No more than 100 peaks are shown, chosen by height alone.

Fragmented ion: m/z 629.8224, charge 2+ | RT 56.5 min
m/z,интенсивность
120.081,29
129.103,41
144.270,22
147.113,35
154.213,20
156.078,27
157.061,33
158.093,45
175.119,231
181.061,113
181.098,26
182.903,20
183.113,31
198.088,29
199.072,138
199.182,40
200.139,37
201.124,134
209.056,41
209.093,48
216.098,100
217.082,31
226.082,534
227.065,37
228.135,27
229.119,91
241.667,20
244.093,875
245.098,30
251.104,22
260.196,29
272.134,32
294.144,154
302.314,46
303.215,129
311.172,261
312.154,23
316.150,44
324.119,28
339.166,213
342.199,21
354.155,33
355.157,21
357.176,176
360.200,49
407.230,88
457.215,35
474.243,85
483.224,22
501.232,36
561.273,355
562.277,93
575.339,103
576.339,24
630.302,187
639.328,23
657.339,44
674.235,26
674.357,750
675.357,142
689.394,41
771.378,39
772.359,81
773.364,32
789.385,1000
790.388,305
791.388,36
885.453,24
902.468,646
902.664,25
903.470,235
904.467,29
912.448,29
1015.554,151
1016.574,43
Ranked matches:
1) ENIIDLSNANR	very strong
PTMs: none | Chemical formula: C51H87N17O20 | Cleavages seen: 8 of 10 | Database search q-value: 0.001 | Observed mass: 1257.630 Da | Order not shown by the fragments: E1-N2, A9-N10
Labelled peaks:
y1-NH3: 158.09
y1: 175.12
int(LS-H2O): 183.11
int(NI-CO): 200.14
int(LS): 201.12
a2: 216.10
b2-H2O: 226.08
b2-NH3: 227.07
int(NI): 228.14
int(ID): 229.12
b2: 244.09
b2 M+1: 245.10
y2-NH3: 272.13
int(DLS): 316.15
b3-H2O: 339.17
int(IID): 342.20
b3: 357.18
y3: 360.20
y4-NH3: 457.22
y4: 474.24
y5: 561.27
y5 M+1: 562.28
y6: 674.36
y6 M+1: 675.36
y7-H2O: 771.38
y7-NH3: 772.36
y7-NH3 M+1: 773.36
y7: 789.39
y7 M+1: 790.39
y7 M+2: 791.39
y8: 902.47
y8 M+1: 903.47
y8 M+2: 904.47
y9: 1015.55

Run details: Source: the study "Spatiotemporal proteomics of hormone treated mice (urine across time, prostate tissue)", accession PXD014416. Derived from Mus musculus. enzyme=trypsin. Recorded with HCD fragmentation (instrument: Q Exactive).